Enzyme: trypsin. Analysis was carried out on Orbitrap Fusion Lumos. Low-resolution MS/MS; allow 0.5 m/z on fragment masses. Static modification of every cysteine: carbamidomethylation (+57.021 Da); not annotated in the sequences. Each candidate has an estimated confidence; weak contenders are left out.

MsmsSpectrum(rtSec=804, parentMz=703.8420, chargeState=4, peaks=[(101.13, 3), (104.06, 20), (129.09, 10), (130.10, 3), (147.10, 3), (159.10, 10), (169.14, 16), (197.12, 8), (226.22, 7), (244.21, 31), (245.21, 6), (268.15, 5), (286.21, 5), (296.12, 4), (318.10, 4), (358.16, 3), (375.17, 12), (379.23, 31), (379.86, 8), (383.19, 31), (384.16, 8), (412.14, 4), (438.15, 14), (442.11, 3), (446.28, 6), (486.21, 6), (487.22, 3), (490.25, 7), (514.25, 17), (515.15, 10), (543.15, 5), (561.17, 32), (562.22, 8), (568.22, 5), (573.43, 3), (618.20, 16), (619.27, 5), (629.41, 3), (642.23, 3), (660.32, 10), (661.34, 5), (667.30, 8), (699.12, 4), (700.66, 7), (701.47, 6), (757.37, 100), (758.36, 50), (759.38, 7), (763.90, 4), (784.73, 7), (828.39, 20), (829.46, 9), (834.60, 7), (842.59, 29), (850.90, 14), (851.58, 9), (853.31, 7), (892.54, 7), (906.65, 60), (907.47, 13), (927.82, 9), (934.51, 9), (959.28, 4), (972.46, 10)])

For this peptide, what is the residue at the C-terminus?
The residue is lysine (K).

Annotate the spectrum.
y1 at 147.10, y2 at 244.21, y3 at 375.17, y4 at 490.25, y6 at 660.32, y7 at 757.37, y7²⁺ at 379.23, y15²⁺ at 834.60, y16²⁺ at 927.82, b4 at 446.28, b6 at 618.20, b8 at 828.39, b9 at 959.28, b15²⁺ at 842.59, b16²⁺ at 906.65, y1-H2O at 129.09, a1 at 101.13, b5 or y5 at 561.17, Imm-M at 104.06, Imm-W at 159.10, b6 M+1 at 619.27, y6 M+1 at 661.34, y7 M+1 at 758.36, b8 M+1 at 829.46

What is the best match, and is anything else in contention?
KDSDDGPIMWVRPGEQMIPVADMPK (firm)